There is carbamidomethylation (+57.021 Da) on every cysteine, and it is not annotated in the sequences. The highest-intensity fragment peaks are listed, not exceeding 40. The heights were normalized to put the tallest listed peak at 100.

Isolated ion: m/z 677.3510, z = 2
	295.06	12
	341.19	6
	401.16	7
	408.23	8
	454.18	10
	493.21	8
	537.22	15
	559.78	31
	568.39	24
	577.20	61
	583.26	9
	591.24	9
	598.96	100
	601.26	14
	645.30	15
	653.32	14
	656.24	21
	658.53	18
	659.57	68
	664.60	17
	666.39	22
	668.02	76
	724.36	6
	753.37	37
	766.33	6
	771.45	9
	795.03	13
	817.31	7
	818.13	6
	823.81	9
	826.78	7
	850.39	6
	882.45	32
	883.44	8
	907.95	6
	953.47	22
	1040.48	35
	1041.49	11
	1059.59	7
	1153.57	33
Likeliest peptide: TVLSAESEELNR(+6), 0.99
Molecular formula: C49[13C]6H94N16O23 | Calculated monoisotopic mass: 1352.6879 Da | Matched intensity: 53% | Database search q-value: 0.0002 | Protein: Mediator of RNA polymerase II transcription subunit 23 (MED23, Q9ULK4) | Protein's organism: Homo sapiens | Observed mass: 1352.687 Da | Order not shown by the fragments: T1-V2, N11-R12
Interpreted peaks: 295.06 = y2+, 408.23 = y3+, 537.22 = y4+, 666.39 = y5+, 753.37 = y6+, 882.45 = y7+, 953.47 = y8+, 1040.48 = y9+, 1153.57 = y10+, 577.20 = y10++, 401.16 = b4+, 601.26 = b6+, 817.31 = b8+, 1059.59 = b10+, 568.39 = y10-H2O++, 454.18 = b5-H2O+, 583.26 = b6-H2O+, 668.02 = parent-H2O++, 883.44 = y7+ isotope

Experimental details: The sample material stems from Homo sapiens. SILAC (light/medium/heavy) GFP-Trap IP, SDS-PAGE, ten gel slices, in-gel trypsin digestion, nanoLC on LTQ Orbitrap Elite, CID in ion trap. Sample details: strain: Flp-In T-REx 293; material: cells; time: 3 h induction. The protein sample was treated with trypsin for digestion. Measurements were performed with LTQ Orbitrap Elite as the instrument. The fragment scans are low resolution (about ±0.5 m/z).